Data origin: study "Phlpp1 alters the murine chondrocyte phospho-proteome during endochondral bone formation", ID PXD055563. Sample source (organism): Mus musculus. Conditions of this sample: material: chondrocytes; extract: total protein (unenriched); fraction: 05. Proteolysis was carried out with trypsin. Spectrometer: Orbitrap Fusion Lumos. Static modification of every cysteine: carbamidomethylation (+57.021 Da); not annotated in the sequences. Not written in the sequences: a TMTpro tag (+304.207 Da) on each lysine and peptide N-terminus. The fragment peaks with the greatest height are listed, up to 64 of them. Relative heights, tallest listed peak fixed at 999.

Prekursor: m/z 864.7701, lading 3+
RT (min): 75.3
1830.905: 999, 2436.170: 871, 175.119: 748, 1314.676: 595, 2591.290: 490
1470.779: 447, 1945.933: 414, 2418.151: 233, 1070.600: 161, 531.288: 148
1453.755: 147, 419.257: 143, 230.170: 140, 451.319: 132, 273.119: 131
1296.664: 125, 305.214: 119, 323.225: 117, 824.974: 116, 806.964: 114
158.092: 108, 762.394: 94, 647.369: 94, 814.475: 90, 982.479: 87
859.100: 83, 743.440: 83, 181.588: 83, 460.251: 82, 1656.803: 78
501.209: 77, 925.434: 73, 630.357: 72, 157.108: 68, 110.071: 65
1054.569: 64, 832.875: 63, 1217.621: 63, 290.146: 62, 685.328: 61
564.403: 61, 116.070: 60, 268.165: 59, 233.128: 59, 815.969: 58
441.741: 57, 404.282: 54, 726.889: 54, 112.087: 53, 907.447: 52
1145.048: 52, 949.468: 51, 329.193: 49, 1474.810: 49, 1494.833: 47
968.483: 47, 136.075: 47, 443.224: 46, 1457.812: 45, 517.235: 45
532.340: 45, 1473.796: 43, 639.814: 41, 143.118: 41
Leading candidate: NIDDGTSDRPYSH(ox)ALVAGIDR (leaning, 70%); alternatively anything else (doubtful, 30%)
Fragment matches: 110.071 [imm H] | 112.087 [imm R-NH3] | 136.075 [imm Y] | 157.108 [y1-H2O] | 158.092 [y1-NH3] | 175.119 [y1] | 273.119 [y2-NH3] | 290.146 [y2] | 305.214 [intact tag] | 419.257 [b1] | 443.224 [y4-NH3] | 460.251 [y4] | 501.209 [internal PYSH(ox)] | 531.288 [y5] | 532.340 [b2] | 630.357 [y6] | 639.814 [b9^2] | 647.369 [b3] | 685.328 [internal PYSH(ox)AL] | 726.889 [y13-H2O^2] | 743.440 [y7] | 762.394 [b4] | 814.475 [y8] | 859.100 [precursor-NH3^3] | 907.447 [y17-NH3^2] | 925.434 [b14^2] | 1054.569 [y10] | 1217.621 [y11] | 1296.664 [y12-H2O] | 1314.676 [y12] | 1453.755 [y13-NH3] | 1470.779 [y13] | 1830.905 [y17] | 1945.933 [y18]